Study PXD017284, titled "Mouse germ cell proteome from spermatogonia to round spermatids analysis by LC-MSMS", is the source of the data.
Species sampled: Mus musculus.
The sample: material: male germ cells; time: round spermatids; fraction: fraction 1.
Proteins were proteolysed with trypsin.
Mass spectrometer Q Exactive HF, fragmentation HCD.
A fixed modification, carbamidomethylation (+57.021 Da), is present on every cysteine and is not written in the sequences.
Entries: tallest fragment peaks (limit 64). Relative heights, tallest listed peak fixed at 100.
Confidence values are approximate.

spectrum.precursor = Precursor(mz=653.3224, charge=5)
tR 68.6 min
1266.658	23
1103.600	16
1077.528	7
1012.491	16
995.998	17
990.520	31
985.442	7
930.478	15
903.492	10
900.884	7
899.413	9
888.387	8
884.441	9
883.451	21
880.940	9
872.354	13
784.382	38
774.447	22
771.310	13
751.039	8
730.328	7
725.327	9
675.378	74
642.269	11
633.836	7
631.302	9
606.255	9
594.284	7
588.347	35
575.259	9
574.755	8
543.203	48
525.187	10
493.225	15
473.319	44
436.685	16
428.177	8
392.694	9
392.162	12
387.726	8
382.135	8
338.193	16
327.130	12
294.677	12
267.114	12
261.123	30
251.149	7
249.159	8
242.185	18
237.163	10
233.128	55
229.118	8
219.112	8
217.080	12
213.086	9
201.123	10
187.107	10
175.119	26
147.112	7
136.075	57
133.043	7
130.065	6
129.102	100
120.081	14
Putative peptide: LKPDNTDVEPYMVDEHIYLSEVSN(+0.98)GLKR
Confidence in the match: 0.98
Precursor mass error: -3.3 ppm
Intensity explained: 73%
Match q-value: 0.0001
Organism: Mus musculus
Precursor neutral mass: 3261.576 Da
Residues the ladder does not order: L1-K2, P3-D7, D14-I17, G25-K27
Ions assigned:
1266.658	23 <y11>
1103.600	16 <y10>
1077.528	7 <y18++>
1012.491	16 <b9>
995.998	17 <y17++>
990.520	31 <y9>
985.442	7 <?>
930.478	15 <y16++>
903.492	10 <y8>
900.884	7 <?>
899.413	9 <?>
888.387	8 <?>
884.441	9 <?>
883.451	21 <b8>
880.940	9 <y15++>
872.354	13 <?>
784.382	38 <b7>
774.447	22 <y7>
771.310	13 <?>
751.039	8 <y19+++>
730.328	7 <?>
725.327	9 <?>
675.378	74 <y6>
642.269	11 <internal PDNTDV>
633.836	7 <y11++>
631.302	9 <?>
606.255	9 <internal PYMVD>
594.284	7 <?>
588.347	35 <y5>
575.259	9 <?>
574.755	8 <?>
543.203	48 <internal PDNTD>
525.187	10 <?>
493.225	15 <internal YLSE>
473.319	44 <y4>
436.685	16 <?>
428.177	8 <internal PDNT>
392.694	9 <b7++>
392.162	12 <internal PYM>
387.726	8 <y7++>
382.135	8 <internal DEH>
338.193	16 <y6++>
327.130	12 <internal PDN>
294.677	12 <y5++>
267.114	12 <?>
261.123	30 <internal PY>
251.149	7 <internal HI>
249.159	8 <?>
242.185	18 <b2>
237.163	10 <y4++>
233.128	55 <internal PY-CO>
229.118	8 <internal VE>
219.112	8 <?>
217.080	12 <internal TD>
213.086	9 <internal PD>
201.123	10 <internal LS>
187.107	10 <internal VS>
175.119	26 <y1>
147.112	7 <?>
136.075	57 <imm(Y)>
133.043	7 <?>
130.065	6 <?>
129.102	100 <?>
120.081	14 <?>